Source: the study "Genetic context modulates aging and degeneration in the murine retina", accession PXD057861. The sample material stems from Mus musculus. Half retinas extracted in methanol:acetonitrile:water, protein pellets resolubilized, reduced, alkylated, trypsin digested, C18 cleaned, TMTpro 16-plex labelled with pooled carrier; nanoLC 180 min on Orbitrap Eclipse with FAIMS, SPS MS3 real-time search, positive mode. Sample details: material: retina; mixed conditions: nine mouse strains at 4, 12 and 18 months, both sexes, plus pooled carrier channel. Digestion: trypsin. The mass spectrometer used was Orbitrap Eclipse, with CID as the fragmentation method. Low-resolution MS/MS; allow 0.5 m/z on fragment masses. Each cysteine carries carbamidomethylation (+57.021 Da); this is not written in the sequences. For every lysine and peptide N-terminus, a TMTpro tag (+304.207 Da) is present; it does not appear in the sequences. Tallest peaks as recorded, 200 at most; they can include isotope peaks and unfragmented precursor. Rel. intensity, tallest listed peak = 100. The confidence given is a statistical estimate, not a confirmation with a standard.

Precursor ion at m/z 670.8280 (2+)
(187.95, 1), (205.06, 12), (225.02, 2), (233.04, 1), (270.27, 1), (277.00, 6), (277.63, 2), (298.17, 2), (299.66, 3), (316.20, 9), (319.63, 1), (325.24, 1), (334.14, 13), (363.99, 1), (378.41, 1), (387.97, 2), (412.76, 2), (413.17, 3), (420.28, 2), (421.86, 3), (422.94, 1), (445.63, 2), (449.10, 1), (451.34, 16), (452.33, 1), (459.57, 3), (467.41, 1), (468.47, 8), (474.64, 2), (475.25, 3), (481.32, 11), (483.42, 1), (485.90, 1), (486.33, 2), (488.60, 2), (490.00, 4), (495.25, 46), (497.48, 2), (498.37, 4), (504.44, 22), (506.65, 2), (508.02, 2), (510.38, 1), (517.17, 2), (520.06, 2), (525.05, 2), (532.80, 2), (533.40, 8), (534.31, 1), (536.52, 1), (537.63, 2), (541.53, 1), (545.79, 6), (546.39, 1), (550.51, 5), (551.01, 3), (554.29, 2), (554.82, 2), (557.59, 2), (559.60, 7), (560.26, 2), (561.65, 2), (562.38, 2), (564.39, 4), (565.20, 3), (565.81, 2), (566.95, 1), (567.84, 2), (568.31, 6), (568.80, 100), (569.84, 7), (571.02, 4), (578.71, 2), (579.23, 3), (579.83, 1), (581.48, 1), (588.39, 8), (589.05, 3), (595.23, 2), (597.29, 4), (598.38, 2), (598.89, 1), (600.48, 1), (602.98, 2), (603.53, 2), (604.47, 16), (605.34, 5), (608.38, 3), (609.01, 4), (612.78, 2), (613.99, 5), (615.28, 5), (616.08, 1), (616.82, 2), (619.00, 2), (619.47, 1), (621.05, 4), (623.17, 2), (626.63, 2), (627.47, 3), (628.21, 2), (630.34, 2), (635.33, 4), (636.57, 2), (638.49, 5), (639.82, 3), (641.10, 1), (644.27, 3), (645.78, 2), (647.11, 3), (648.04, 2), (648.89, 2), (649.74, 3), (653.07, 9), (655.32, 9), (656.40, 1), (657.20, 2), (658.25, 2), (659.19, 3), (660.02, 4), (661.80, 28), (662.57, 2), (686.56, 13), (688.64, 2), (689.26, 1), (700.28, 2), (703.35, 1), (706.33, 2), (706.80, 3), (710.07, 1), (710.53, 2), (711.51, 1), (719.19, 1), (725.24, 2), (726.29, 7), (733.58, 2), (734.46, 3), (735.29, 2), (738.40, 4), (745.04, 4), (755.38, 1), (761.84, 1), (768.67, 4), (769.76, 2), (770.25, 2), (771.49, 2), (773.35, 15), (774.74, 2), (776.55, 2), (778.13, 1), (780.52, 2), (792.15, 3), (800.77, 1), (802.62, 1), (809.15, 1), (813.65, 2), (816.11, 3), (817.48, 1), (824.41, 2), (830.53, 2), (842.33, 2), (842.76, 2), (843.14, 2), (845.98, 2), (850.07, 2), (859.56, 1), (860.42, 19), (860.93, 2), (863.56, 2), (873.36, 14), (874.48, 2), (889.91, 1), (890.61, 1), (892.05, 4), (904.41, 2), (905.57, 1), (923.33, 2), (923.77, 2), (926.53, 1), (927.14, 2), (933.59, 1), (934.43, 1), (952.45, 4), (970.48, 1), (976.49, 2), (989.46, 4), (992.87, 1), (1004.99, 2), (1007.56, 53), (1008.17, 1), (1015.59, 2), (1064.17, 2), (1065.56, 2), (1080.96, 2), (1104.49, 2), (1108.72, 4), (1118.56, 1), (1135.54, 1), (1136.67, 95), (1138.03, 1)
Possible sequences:
1. YFASSFEW: confident, 99%
Mods: only the fixed ones; Calculated mass: 1339.6409 Da; Mass error: +0.4 ppm; Matched intensity: 35%; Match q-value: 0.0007; From protein: F-box only protein 2 (Fbxo2, Q80UW2); Species: Mus musculus; Termini: one end was not made by the enzyme; Order not shown by the fragments: none
Fragment ions: y1 (205.06), y2-H2O (316.20), y2 (334.14), b1 (468.47), y3 (481.32), y4 (568.31), b2-H2O (597.29), b2-H2O M+1 (598.38), b2 (615.28), y5 (655.32), y5 M+1 (656.40), parent-H2O++ (661.80), b3 (686.56), y6 (726.29), b4 (773.35), b5 (860.42), y7 (873.36), y7 M+1 (874.48), b6-H2O (989.46), b6 (1007.56), b7 (1136.67)